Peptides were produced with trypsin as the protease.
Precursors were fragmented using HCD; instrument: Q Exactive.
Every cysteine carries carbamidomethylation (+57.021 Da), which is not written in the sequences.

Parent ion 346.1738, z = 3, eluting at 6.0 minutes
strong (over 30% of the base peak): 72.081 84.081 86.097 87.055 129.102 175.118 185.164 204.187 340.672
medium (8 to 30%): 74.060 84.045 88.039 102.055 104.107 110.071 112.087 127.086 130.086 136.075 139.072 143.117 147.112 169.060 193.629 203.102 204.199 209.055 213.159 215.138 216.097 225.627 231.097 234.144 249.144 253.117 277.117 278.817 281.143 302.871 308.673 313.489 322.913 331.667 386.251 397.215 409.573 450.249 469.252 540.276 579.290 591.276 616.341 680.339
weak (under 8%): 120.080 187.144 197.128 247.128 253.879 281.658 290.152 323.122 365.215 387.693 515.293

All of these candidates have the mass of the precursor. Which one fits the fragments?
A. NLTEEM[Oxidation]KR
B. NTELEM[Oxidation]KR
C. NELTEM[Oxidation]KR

Choice C (NELTEM[Oxidation]KR).

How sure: 95%
Interpreted peaks: 86.10: imm L/I; 340.67: y(5)(2+); 84.08: imm K-NH3; 87.06: a(1); 175.12: y(1); 308.67: y(5)-CH4SO(2+); 84.05: imm E-H2O; 102.06: imm E; 74.06: imm T; 281.14: y(4)-H2O(2+); 680.34: y(5); 579.29: y(4); 397.22: y(6)(2+); 386.25: y(3)-CH4SO; 616.34: y(5)-CH4SO; 216.10: a(2); 331.67: y(5)-H2O(2+); 450.25: y(3); 112.09: imm R-NH3; 193.63: y(3)-CH4SO(2+); 225.63: y(3)(2+); 515.29: y(4)-CH4SO; 365.22: y(6)-CH4SO(2+); 290.15: y(4)(2+)